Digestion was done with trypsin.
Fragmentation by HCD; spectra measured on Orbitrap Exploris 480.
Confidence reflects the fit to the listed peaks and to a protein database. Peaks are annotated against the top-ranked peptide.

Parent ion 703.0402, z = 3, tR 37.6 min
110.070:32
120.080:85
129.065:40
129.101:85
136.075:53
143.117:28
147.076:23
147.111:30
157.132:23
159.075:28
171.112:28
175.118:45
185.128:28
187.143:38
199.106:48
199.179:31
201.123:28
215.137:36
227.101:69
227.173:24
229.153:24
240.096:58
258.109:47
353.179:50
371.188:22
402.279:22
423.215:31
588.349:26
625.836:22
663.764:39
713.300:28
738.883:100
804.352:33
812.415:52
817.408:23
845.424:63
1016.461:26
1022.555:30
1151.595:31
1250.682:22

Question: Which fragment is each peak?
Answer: 120.080 Imm-F; 136.075 Imm-Y; 175.118 y1; 199.106 int. PE-CO; 199.179 int. LI-CO; 227.101 int. PE; 227.173 int. LI; 240.096 b2-H2O; 258.109 b2; 353.179 b3-H2O; 371.188 b3; 402.279 y3; 625.836 y10 2+; 738.883 y12 2+; 812.415 y13 2+; 1022.555 y8; 1151.595 y9

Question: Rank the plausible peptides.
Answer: EQLIFPEVEYDKVDKVR
P(correct): 99%
Not ruled out: nothing close

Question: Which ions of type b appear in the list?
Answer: b2 and b3.

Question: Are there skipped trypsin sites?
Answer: Yes; the enzyme missed 2, after K12 and K15.

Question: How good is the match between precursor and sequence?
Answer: m/z (calc) = 703.0405; error = -0.5 ppm.